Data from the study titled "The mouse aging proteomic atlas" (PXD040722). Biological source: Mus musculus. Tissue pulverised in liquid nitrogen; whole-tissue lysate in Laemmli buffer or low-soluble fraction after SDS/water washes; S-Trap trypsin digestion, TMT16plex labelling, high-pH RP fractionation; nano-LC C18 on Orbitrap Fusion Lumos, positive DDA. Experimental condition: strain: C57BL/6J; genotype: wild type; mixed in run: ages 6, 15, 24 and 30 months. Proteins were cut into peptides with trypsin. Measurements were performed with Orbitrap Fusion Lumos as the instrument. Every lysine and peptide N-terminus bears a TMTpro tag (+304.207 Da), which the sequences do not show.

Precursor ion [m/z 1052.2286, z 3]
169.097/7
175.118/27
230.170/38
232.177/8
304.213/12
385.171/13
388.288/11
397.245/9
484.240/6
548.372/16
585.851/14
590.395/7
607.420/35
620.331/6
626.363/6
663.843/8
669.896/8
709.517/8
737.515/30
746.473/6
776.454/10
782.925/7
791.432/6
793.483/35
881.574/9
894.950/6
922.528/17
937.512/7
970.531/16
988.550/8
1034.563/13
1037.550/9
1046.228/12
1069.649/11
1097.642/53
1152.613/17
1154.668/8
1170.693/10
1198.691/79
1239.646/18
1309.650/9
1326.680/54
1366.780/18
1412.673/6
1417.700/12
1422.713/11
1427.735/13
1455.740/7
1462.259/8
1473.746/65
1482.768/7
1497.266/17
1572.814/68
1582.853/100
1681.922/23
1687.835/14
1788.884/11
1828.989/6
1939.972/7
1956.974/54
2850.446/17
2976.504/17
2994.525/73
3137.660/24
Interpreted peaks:
- 175.12: y1 +R
- 607.42: y2 +K
- 304.21: y2²⁺
- 793.48: y4 +GE
- 397.25: y4²⁺
- 922.53: y5 +E
- 1152.61: y7 +TE
- 1239.65: y8 +S
- 620.33: y8²⁺
- 1326.68: y9 +S
- 663.84: y9²⁺
- 1473.75: y10 +F
- 1572.81: y11 +V
- 1687.84: y12 +D
- 1788.88: y13 +T
- 894.95: y13²⁺
- 1956.97: y15 +PA
- 737.52: b1 +K
- 881.57: b3 +GS
- 1097.64: b5 +SE
- 1198.69: b6 +T
- 1366.78: b8 +PA
- 1582.85: b10 +TD
- 1681.92: b11 +V
- 1828.99: b12 +F
- 590.40: y2-NH3
- 776.45: y4-NH3
- 1309.65: y9-NH3
- 1455.74: y10-H2O
- 782.93: b10-H2O²⁺
- 709.52: a1
- 1069.65: a5
- 1170.69: a6
- 1046.23: parent-H2O³⁺
- 169.10: int. PA
- 385.17: int. PATD
- 484.24: int. PATDV
Ranked matches: {"KGSSETPATDVFSSTEEGEKR": "confident, 99%"}
Precursor mass error: +0.9 ppm
Intensity explained: 69%
Cleavages seen: 15 of 20
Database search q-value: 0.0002
Order not fixed by the main ion series: G2-S3, S4-E5, P7-A8, T15-E16, G18-E19